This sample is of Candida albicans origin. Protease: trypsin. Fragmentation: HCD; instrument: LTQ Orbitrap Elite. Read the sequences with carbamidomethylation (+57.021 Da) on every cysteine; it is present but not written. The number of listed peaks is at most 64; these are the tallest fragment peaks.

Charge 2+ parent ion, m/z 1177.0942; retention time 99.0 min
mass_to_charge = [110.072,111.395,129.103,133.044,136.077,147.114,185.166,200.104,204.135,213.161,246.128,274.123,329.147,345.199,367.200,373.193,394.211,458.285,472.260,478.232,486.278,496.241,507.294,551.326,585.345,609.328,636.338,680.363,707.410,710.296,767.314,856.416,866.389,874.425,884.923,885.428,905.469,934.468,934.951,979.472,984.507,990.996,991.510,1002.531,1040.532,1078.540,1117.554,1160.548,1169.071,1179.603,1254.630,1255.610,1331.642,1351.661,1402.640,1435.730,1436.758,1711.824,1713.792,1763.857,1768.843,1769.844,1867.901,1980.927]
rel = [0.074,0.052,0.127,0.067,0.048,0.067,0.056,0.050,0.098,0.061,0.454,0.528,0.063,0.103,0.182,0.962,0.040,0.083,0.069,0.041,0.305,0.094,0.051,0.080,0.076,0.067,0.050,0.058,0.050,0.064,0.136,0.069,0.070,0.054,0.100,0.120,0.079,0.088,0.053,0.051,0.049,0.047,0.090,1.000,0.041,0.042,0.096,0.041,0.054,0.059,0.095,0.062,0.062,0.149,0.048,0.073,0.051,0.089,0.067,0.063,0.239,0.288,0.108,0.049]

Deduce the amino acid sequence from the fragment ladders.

For the precursor at m/z 1177.0942 in charge state 2+, the neutral mass is 2352.174 Da.

y ladder (C-terminus first), start = water + proton (19.018):
y1 147.114: +128.096 = K
y2 204.135: +57.021 = G
y3 367.200: +163.065 = Y
y4 496.241: +129.041 = E
y5 609.328: +113.087 = L/I
y6 680.363: +71.035 = A
y8 905.469: +225.106 = a gap that fits P + Q (order open)
y9 1002.531: +97.062 = P
y10 1117.554: +115.023 = D
y11 1254.630: +137.076 = H
y? 1711.824: +457.194 = a gap, left open
y? 1768.843: +57.019 = G
y? 1867.901: +99.058 = V
Final y -> MH+: 485.28 = a gap, left open

Stepping through the b ions from the N-terminus, beginning from a proton (1.007):
b2 274.123: +273.116 = a gap that fits C(+57.02) + L/I, or S + W (order open)
b3 373.193: +99.070 = V
b4 486.278: +113.085 = L/I
b5 585.345: +99.067 = V
b? 1351.661: +766.316 = a gap, left open

Together the steps give [gap 273.116]VLVG[gap 457.194]HDP[gap 225.106]ALEYGK, with each open stretch written as its mass. Mass does not tell L from I, so L stands for either.

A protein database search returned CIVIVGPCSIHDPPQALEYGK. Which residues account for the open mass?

273.116: C(cam)I, 273.115 by calculation
457.194: PC(cam)SI, 457.200 by calculation
225.106: PQ, 225.111 by calculation
The peptide's calculated mass is 2352.161 Da.

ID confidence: very strong
Peak assignments:
m/z 147.114: y1
m/z 204.135: y2
m/z 367.200: y3
m/z 496.241: y4
m/z 609.328: y5
m/z 680.363: y6
m/z 905.469: y8
m/z 1002.531: y9
m/z 1117.554: y10
m/z 1254.630: y11
m/z 1711.824: y15
m/z 856.416: y15²⁺
m/z 1768.843: y16
m/z 884.923: y16²⁺
m/z 1867.901: y17
m/z 934.468: y17²⁺
m/z 990.996: y18²⁺
m/z 1040.532: y19²⁺
m/z 274.123: b2
m/z 373.193: b3
m/z 486.278: b4
m/z 585.345: b5
m/z 1351.661: b12
m/z 129.103: y1-H2O
m/z 478.232: y4-H2O
m/z 984.507: y9-H2O
m/z 133.044: a1
m/z 246.128: a2
m/z 345.199: a3
m/z 458.285: a4
m/z 185.166: int(IV-CO)
m/z 200.104: int(QA)
m/z 213.161: int(IV)
m/z 394.211: int(PPQA)
m/z 507.294: int(PPQAL)
m/z 636.338: int(PPQALE)
m/z 710.296: int(PCSIHD)
m/z 110.072: imm H
m/z 136.077: imm Y
m/z 885.428: y16²⁺ M+1
m/z 1769.844: y16 M+1